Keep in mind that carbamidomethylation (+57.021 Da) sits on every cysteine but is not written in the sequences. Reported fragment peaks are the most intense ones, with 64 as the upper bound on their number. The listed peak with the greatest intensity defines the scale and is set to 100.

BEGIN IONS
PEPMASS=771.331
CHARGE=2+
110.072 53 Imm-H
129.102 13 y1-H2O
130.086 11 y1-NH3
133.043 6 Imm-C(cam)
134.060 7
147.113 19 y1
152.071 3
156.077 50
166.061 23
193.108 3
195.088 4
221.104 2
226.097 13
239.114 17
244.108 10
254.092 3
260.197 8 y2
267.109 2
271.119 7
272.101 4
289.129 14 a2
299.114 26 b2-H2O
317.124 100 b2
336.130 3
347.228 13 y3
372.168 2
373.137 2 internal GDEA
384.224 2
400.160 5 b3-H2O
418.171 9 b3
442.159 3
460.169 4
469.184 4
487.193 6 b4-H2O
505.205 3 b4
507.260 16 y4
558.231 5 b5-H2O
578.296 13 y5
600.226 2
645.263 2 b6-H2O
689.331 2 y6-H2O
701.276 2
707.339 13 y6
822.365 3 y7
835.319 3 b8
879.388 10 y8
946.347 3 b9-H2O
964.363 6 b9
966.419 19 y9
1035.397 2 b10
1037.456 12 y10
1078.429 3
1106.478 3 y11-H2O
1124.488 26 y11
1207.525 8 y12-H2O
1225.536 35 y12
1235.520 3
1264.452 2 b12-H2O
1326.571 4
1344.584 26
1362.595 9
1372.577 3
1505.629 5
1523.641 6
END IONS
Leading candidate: YH[Oxidation]TSASGDEACSLK
Estimated probability: 45%

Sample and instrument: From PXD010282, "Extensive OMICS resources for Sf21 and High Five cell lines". The study covers Spodoptera frugiperda and Trichoplusia ni. The sample: strain: Sf21; material: cells; extract: tryptic peptides, high pH reversed-phase prefractionated; method: MaxQuant Andromeda peak list, HCD FTMS. The peptides come from proteins digested with trypsin. Fragment peaks have been charge-reduced to 1+ wherever their charge could be determined.